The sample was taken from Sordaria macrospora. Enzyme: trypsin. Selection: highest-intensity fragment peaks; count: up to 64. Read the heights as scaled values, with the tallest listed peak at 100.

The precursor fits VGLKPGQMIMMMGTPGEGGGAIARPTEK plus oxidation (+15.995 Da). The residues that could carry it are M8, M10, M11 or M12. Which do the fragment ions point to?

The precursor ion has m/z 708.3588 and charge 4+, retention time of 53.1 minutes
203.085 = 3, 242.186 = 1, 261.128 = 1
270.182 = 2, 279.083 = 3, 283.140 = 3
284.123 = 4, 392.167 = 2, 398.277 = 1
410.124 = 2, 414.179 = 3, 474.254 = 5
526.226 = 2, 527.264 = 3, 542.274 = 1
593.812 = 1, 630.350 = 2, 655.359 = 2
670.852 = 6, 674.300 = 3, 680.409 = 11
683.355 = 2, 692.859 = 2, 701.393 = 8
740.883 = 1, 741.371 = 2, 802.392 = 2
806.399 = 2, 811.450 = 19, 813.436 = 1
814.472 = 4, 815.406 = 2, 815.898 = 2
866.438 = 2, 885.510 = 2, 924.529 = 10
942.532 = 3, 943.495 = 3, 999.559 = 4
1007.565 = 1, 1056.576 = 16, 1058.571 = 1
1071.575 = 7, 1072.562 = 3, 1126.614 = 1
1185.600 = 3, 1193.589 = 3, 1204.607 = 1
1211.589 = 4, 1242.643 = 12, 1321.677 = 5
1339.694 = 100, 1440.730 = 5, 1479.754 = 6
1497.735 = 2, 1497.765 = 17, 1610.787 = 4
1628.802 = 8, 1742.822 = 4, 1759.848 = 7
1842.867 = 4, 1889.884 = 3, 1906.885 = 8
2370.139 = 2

M10 accounts for b10 at 1071.575 and y18 at 1759.848, which M11 cannot do. The assignment to M10 agrees with b8 at 811.450 and y19 at 1906.885, while the assignment to M8 does not. A modification at M10 accounts for b10 at 1071.575, y17 at 1628.802 and y18 at 1759.848, whereas one at M12 does not. The site is M10, and the peptide is written VGLKPGQMIM(+15.99)MMGTPGEGGGAIARPTEK.

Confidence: 98%
Fragment assignments: {"y14": 1339.694, "b8": 811.450, "y16": 1497.765, "y11": 1056.576, "y13": 1242.643, "b7": 680.409, "b9": 924.529, "y6": 701.393, "y17": 1628.802, "y19": 1906.885, "b10": 1071.575, "y18": 1759.848, "y16-H2O": 1479.754, "y14-H2O": 1321.677, "y15": 1440.730, "y4": 474.254, "int. PGE": 284.123, "y10": 999.559, "y17-H2O": 1610.787, "y18-NH3": 1742.822, "y7": 814.472, "int. PGQMI": 527.264, "int. PGQMIM(+15.99)": 674.300, "int. M(+15.99)M": 279.083, "int. PGQ": 283.140, "int. PGQM": 414.179, "y9": 942.532, "y5": 630.350, "int. M(+15.99)MM": 410.124, "b3": 270.182, "y17-NH3²⁺": 806.399, "int. MIM(+15.99)": 392.167, "y8": 885.510, "a3": 242.186, "b4": 398.277, "b10-CH4SO": 1007.565, "y16-NH3²⁺": 740.883, "int. IM(+15.99)": 261.128}